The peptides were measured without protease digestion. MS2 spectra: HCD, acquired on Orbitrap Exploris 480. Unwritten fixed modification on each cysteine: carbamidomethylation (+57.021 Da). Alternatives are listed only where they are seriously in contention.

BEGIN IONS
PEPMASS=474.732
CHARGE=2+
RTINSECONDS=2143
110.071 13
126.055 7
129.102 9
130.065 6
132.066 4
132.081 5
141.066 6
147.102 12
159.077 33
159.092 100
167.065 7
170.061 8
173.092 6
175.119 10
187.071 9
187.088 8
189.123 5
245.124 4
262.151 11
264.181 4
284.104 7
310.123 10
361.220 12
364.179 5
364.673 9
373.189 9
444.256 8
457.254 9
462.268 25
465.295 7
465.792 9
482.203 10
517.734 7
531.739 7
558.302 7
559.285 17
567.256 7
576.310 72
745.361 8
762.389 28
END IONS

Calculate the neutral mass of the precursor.
947.449 Da. Working: subtract the proton mass 1.00728 from the m/z, then multiply by 2.

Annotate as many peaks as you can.
159.092 imm. W, 576.310 y5, 159.077 a2, 762.389 y6, 462.268 y4, 559.285 y5-NH3, 361.220 y3, 262.151 y2, 175.119 y1, 373.189 y6-NH3^2, 187.071 b2, 444.256 y4-H2O, 745.361 y6-NH3, 558.302 y5-H2O, 245.124 y2-NH3

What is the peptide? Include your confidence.
* DAWNTVSR, probability 99%

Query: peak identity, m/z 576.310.
m/z 576.310, ion y5, the last 5 residues (NTVSR), charge 1+.